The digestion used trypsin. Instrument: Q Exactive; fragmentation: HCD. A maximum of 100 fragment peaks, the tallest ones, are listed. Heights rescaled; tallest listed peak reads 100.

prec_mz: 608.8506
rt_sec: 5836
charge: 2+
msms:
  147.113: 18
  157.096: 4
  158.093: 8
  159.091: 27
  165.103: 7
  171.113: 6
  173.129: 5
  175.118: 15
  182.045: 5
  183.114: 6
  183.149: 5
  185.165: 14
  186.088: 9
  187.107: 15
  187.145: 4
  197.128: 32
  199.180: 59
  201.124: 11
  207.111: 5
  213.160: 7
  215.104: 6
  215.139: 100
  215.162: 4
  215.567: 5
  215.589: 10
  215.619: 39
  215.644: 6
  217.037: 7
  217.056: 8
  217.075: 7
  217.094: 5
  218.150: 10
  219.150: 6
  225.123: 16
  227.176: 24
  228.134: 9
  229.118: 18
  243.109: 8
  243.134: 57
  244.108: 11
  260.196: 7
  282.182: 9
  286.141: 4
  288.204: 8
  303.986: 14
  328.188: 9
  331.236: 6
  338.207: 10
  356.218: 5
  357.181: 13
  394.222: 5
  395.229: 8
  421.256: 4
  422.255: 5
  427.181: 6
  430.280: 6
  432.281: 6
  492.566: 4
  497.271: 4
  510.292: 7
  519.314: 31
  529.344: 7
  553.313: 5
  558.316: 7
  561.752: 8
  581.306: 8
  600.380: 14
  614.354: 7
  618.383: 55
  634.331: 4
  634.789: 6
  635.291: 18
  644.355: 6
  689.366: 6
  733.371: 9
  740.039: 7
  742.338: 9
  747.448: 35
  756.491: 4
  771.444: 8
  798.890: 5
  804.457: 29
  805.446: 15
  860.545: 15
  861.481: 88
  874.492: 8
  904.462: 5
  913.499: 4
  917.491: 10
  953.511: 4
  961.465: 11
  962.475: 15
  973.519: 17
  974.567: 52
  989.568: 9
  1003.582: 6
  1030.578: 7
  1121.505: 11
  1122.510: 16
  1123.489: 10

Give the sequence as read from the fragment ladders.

For precursor m/z 608.8506 and charge 2+: neutral mass 1215.687 Da.

y ladder, starting at 19.018 for water plus a proton, read from the C-terminus:
y1 147.113: +128.095 = K
y2 218.150: +71.037 = A
y3 331.236: +113.086 = L/I
y4 432.281: +101.045 = T
y5 519.314: +87.033 = S
y6 618.383: +99.069 = V
y7 804.457: +186.074 = W
y8 861.481: +57.024 = G
y9 974.567: +113.086 = L/I
How far from the last y ion to MH+? 242.13 = tentatively E + L/I, or K + N, order unknown

The b ions, taken from the N-terminus, build up from a proton (1.007):
b2 243.134: +242.127 = tentatively E + L/I, or K + N, order unknown
b3 356.218: +113.084 = L/I

What the steps support is [gap 242.127]LGWVSTLAK; they leave the rest open. Any L could be I.

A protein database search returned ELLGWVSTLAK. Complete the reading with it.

EL accounts for the 242.127 gap (calc. 242.127).
Whole peptide: calculated 1215.686 Da, measured 1215.687.

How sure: confident, 99%
Explained peaks: 147.113 = y1 +K | 218.150 = y2 +A | 331.236 = y3 +L | 432.281 = y4 +T | 519.314 = y5 +S | 618.383 = y6 +V | 804.457 = y7 +W | 861.481 = y8 +G | 974.567 = y9 +L | 243.134 = b2 +EL | 356.218 = b3 +L | 201.124 = y2-NH3 | 394.222 = y7-NH3++ | 225.123 = b2-H2O | 338.207 = b3-H2O | 395.229 = b4-H2O | 581.306 = b5-H2O | 215.139 = a2 | 171.113 = internal LG | 187.107 = internal VS | 244.108 = internal GW | 159.091 = immonium W
Probably co-isolated: LILDVFC(cam)GSQMHFVR (3+), giving 175.118 = y1 | 227.176 = b2 | 421.256 = y3 | 558.316 = y4 | 961.465 = y8 | 1121.505 = y9